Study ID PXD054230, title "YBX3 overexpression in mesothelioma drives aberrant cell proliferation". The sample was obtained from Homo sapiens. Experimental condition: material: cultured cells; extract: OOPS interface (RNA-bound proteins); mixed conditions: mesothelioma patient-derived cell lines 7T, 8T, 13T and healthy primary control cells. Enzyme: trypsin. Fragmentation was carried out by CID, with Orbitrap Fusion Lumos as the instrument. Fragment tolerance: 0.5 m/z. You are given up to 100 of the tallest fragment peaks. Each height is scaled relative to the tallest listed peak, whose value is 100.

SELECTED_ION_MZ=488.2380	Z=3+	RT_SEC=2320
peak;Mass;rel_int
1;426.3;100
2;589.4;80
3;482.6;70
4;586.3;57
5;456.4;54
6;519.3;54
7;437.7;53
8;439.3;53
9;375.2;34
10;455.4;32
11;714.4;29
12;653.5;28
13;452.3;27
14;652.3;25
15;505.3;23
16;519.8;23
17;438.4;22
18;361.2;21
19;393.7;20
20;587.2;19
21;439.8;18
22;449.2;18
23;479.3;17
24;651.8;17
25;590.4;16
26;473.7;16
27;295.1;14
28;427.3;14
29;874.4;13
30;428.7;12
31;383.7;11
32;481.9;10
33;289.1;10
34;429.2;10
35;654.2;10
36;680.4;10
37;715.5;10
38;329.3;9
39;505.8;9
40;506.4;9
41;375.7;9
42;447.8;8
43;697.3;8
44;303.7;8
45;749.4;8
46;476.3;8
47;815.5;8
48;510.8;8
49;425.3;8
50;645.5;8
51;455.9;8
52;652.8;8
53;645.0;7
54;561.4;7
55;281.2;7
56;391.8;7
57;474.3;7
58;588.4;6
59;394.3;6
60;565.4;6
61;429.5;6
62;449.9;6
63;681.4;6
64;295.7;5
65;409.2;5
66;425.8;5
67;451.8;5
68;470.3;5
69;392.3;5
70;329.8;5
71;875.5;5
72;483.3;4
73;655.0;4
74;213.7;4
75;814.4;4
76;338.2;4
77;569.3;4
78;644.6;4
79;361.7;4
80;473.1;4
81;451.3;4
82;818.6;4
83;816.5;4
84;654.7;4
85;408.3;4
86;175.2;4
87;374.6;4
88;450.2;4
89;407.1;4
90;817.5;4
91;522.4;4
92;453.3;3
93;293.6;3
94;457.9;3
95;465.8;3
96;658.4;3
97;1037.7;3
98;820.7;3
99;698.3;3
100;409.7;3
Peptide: (tmtpro)-FHC(cam)QC(cam)PPGR (almost certain)
Molecular formula: C56[13C]7H96N18[15N]2O16S2
Monoisotopic mass: 1461.6930 Da
Error: -0.6 ppm
Bonds covered: 7 of 8
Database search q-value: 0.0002
Source protein: Agrin (AGRN, O00468)
Neutral mass: 1461.692 Da
Order taken from the database: P7-G8
Assigned peaks: {"175.2": "y1 +R", "329.3": "y3 +PG", "426.3": "y4 +P", "213.7": "y4++", "586.3": "y5 +C(cam)", "714.4": "y6 +Q", "874.4": "y7 +C(cam)", "437.7": "y7++", "452.3": "b1 +(tmtpro)-F", "589.4": "b2 +H", "749.4": "b3 +C(cam)", "375.2": "b3++", "439.3": "b4++ +Q", "519.3": "b5++ +C(cam)", "645.0": "b8++ +PPG", "482.6": "precursor-H2O+++", "427.3": "y4 M+1", "453.3": "b1 M+1", "587.2": "y5 M+1", "590.4": "b2 M+1", "715.5": "y6 M+1", "875.5": "y7 M+1"}